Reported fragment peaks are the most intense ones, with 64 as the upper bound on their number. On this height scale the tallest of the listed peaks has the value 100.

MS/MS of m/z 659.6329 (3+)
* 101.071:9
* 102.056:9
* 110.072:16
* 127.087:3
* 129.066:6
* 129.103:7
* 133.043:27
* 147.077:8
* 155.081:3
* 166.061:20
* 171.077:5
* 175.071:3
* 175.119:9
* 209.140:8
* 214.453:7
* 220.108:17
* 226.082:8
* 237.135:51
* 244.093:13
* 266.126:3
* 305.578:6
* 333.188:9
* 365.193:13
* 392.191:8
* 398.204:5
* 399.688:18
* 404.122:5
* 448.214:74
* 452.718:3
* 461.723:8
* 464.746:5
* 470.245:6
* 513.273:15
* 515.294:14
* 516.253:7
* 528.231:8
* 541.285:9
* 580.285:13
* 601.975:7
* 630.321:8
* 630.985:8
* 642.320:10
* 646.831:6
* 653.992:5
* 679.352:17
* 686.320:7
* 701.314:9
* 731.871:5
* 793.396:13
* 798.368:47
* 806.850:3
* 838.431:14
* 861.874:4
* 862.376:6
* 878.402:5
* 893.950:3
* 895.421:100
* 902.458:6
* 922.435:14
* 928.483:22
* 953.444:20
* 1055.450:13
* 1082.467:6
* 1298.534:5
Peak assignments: 175.119 is y1 +R; 333.188 is y3 +SA; 470.245 is y4 +H; 541.285 is y5 +A; 701.314 is y6 +C[Carbamidomethyl]; 798.368 is y7 +P; 399.688 is y7^2+; 895.421 is y8 +P; 448.214 is y8^2+; 1055.450 is y9 +C[Carbamidomethyl]; 528.231 is y9^2+; 1298.534 is y11 +NE; 806.850 is y15^2+; 237.135 is b2 +VH; 365.193 is b3 +Q; 580.285 is b6 +GTG; 679.352 is b7 +V; 793.396 is b8 +N; 922.435 is b9 +E; 461.723 is b9^2+; 1082.467 is b10 +C[Carbamidomethyl]; 878.402 is y8-NH3; 861.874 is y16-H2O^2+; 862.376 is y16-NH3^2+; 452.718 is b9-H2O^2+; 209.140 is a2; 226.082 is int NE-H2O; 244.093 is int NE; 266.126 is int HQ; 404.122 is int NEC[Carbamidomethyl]; 101.071 is Imm-Q; 102.056 is Imm-E; 110.072 is Imm-H; 133.043 is Imm-C(cam)
Rank 1: VHQGTGVNEC[Carbamidomethyl]PPC[Carbamidomethyl]AHSAR (99%)
Mods: carbamidomethylation on C10 and carbamidomethylation on C13 | Formula: C79H125N29O27S2 | Monoisotopic mass: 1975.8741 Da | Precursor error: +1.4 ppm | Cleavages seen: 13 of 17 | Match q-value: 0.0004 | Measured neutral mass: 1975.877 Da | Stretches of unproven order: V1-H2, G4-G6, S16-A17

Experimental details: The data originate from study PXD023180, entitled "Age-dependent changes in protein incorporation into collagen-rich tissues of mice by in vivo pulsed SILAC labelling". This one is from Mus musculus. Experimental condition: treatment: pulsed SILAC heavy lysine diet. The protease used was trypsin. Fragmentation | HCD.